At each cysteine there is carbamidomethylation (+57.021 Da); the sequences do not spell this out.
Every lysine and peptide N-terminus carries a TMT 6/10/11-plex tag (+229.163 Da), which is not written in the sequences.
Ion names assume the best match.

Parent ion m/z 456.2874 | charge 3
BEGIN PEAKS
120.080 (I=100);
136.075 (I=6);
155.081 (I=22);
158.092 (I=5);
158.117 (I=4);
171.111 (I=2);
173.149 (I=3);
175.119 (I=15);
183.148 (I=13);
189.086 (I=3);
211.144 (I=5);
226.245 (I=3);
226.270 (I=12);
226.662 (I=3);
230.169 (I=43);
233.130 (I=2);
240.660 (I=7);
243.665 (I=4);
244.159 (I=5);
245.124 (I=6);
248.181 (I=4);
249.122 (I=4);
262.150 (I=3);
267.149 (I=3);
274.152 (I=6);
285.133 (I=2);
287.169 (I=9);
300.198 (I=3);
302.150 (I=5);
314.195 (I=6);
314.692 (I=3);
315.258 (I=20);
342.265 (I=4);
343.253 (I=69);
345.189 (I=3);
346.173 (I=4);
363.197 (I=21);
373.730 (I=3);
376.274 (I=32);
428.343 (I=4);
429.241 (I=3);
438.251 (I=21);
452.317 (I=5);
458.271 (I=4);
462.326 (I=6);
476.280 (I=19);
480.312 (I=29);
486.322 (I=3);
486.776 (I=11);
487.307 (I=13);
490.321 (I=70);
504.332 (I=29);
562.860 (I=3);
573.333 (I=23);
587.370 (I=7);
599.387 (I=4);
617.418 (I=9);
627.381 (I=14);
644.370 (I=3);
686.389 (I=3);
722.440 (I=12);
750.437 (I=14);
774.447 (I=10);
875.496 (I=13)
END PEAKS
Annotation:
376.274 → y1
504.332 → y2
617.418 → y3
343.253 → b1
490.321 → b2
587.370 → b3
750.437 → b4
486.322 → y2-H2O
487.307 → y2-NH3
244.159 → y2-NH3++
315.258 → a1
462.326 → a2
722.440 → a4
120.080 → F immonium
136.075 → Y immonium
230.169 → whole tag
Matches:
1. LFPYIQK, probability 0.98
PTMs: only the fixed ones
Formula: C62[13C]8H109N11[15N]2O14
Monoisotopic mass: 1365.8426 Da
Source protein: HEAT repeat-containing protein 1 (HEATR1, Q9H583)
Measured neutral mass: 1365.840 Da
Stretches of unproven order: none

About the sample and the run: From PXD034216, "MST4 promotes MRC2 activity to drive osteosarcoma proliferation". Sample from Homo sapiens. Digestion of the proteins employed trypsin. Data were collected with HCD fragmentation on Orbitrap Fusion.